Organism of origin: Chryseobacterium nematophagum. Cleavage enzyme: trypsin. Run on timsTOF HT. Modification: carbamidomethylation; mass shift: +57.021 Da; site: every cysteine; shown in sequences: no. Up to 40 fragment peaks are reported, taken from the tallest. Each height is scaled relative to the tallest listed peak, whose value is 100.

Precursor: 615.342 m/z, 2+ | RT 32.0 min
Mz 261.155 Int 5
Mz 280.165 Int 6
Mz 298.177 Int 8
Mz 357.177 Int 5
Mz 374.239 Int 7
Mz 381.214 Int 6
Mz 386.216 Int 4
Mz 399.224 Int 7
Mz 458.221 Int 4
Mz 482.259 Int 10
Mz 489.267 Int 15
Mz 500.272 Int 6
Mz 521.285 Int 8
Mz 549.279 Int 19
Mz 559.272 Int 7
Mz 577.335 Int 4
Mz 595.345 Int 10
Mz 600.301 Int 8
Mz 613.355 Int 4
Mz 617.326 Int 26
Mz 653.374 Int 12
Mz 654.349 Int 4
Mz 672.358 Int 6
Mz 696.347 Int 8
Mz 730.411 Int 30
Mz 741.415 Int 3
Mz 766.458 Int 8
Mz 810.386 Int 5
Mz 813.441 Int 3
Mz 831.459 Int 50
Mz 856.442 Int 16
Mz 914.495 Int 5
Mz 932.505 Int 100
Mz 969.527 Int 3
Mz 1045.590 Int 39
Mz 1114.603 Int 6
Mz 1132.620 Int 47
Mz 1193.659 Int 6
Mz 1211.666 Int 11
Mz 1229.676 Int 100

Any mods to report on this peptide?
No modifications to list.

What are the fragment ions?
261.16 → y2
374.24 → y3
489.27 → y4
617.33 → y5
730.41 → y6
831.46 → y7
932.51 → y8
1045.59 → y9
1132.62 → y10
298.18 → b3
399.22 → b4
500.27 → b5
613.36 → b6
741.42 → b7
856.44 → b8
969.53 → b9
600.30 → y5-NH3
813.44 → y7-H2O
914.50 → y8-H2O
1114.60 → y10-H2O
280.17 → b3-H2O
381.21 → b4-H2O
482.26 → b5-H2O
595.35 → b6-H2O
1229.68 → p
357.18 → int(IQD)
458.22 → int(TIQD)

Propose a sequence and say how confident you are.
PSITTIQDINK (prob. 0.99)